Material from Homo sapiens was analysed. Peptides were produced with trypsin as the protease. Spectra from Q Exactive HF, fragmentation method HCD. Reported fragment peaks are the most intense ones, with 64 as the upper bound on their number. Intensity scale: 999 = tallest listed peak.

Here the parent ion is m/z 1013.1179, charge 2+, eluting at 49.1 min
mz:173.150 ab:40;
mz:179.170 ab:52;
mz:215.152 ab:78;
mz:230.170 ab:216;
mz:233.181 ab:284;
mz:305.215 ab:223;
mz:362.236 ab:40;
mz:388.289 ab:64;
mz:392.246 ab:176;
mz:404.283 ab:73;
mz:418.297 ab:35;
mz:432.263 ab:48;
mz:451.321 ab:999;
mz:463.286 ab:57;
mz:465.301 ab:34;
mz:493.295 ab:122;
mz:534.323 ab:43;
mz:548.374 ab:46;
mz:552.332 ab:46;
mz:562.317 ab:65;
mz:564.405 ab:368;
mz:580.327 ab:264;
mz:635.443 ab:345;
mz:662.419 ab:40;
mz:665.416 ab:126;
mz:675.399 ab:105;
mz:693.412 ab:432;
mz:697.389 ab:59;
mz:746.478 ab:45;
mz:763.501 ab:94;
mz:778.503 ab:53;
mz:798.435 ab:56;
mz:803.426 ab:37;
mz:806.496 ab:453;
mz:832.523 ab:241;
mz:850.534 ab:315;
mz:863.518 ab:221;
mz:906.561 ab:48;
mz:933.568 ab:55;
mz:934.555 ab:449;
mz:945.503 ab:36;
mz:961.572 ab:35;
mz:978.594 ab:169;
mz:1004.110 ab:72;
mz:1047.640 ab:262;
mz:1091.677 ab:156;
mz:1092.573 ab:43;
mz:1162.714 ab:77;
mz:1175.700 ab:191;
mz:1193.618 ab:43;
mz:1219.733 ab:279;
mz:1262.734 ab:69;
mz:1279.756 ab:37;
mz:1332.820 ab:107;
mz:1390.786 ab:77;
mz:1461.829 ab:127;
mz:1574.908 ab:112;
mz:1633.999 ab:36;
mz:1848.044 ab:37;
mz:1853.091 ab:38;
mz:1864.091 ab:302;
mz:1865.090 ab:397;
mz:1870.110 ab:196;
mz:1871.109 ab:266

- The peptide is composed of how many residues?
  Number of residues: 14.

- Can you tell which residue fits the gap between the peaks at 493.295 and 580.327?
  The spacing of 87.032 matches serine (S), whose residue mass is 87.032.

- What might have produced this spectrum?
  [TMTpro]-STSLLGALQSQAIK[TMTpro]
Assignment confidence: firm, 99%

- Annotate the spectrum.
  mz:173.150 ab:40 ?;
mz:179.170 ab:52 ?;
mz:215.152 ab:78 ?;
mz:230.170 ab:216 ?;
mz:233.181 ab:284 ?;
mz:305.215 ab:223 cleaved tag;
mz:362.236 ab:40 ?;
mz:388.289 ab:64 ?;
mz:392.246 ab:176 b1+;
mz:404.283 ab:73 ?;
mz:418.297 ab:35 ?;
mz:432.263 ab:48 ?;
mz:451.321 ab:999 y1+;
mz:463.286 ab:57 ?;
mz:465.301 ab:34 a2+;
mz:493.295 ab:122 b2+;
mz:534.323 ab:43 ?;
mz:548.374 ab:46 ?;
mz:552.332 ab:46 a3+;
mz:562.317 ab:65 b3-H2O+;
mz:564.405 ab:368 y2+;
mz:580.327 ab:264 b3+;
mz:635.443 ab:345 y3+;
mz:662.419 ab:40 ?;
mz:665.416 ab:126 a4+;
mz:675.399 ab:105 b4-H2O+;
mz:693.412 ab:432 b4+;
mz:697.389 ab:59 ?;
mz:746.478 ab:45 y4-NH3+;
mz:763.501 ab:94 y4+;
mz:778.503 ab:53 a5+;
mz:798.435 ab:56 ?;
mz:803.426 ab:37 ?;
mz:806.496 ab:453 b5+;
mz:832.523 ab:241 y5-H2O+;
mz:850.534 ab:315 y5+;
mz:863.518 ab:221 b6+;
mz:906.561 ab:48 a7+;
mz:933.568 ab:55 ?;
mz:934.555 ab:449 b7+;
mz:945.503 ab:36 ?;
mz:961.572 ab:35 y6-NH3+;
mz:978.594 ab:169 y6+;
mz:1004.110 ab:72 precursor-H2O++;
mz:1047.640 ab:262 b8+;
mz:1091.677 ab:156 y7+;
mz:1092.573 ab:43 ?;
mz:1162.714 ab:77 y8+;
mz:1175.700 ab:191 b9+;
mz:1193.618 ab:43 ?;
mz:1219.733 ab:279 y9+;
mz:1262.734 ab:69 b10+;
mz:1279.756 ab:37 ?;
mz:1332.820 ab:107 y10+;
mz:1390.786 ab:77 b11+;
mz:1461.829 ab:127 b12+;
mz:1574.908 ab:112 b13+;
mz:1633.999 ab:36 ?;
mz:1848.044 ab:37 ?;
mz:1853.091 ab:38 ?;
mz:1864.091 ab:302 ?;
mz:1865.090 ab:397 ?;
mz:1870.110 ab:196 ?;
mz:1871.109 ab:266 ?